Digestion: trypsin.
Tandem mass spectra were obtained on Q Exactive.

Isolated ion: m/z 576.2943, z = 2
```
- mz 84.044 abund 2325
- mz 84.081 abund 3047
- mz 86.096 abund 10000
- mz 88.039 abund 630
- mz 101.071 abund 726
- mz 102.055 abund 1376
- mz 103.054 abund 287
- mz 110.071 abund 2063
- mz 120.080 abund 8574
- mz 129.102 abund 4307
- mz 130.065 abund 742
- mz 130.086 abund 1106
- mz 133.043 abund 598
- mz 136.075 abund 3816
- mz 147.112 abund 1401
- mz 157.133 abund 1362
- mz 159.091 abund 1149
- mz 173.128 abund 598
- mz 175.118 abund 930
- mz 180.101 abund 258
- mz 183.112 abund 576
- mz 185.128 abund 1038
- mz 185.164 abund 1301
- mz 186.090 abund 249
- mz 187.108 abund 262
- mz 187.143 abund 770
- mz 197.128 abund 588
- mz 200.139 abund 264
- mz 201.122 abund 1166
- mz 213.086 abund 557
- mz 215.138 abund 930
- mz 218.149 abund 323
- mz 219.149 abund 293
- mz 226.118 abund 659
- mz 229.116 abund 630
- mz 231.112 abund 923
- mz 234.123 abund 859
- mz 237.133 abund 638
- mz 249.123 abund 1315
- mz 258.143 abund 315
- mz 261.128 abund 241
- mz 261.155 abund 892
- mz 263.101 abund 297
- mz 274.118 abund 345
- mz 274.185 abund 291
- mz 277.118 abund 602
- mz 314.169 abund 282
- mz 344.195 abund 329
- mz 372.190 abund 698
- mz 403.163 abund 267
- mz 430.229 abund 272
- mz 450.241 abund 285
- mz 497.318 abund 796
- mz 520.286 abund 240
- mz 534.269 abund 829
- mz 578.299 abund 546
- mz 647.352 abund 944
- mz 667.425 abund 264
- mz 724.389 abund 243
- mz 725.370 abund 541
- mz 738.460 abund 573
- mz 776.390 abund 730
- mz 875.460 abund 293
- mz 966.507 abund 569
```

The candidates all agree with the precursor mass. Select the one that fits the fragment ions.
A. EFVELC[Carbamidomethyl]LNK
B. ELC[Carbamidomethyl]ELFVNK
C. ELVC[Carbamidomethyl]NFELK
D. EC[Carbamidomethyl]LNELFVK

The answer is A. The counts of b and y ions that match are 7 for A, 3 for B, 1 for C and 2 for D.

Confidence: 0.99
Marked peaks: 86.096 (L/I immonium); 120.080 (F immonium); 129.102 (y1-H2O); 84.081 (K-NH3 immonium); 84.044 (E-H2O immonium); 147.112 (y1); 102.055 (a1); 249.123 (a2); 130.086 (y1-NH3); 647.352 (y5); 261.155 (y2); 534.269 (y4); 776.390 (y6); 277.118 (b2); 133.043 (C(cam) immonium); 875.460 (y7); 403.163 (int(ELC[Carbamidomethyl]))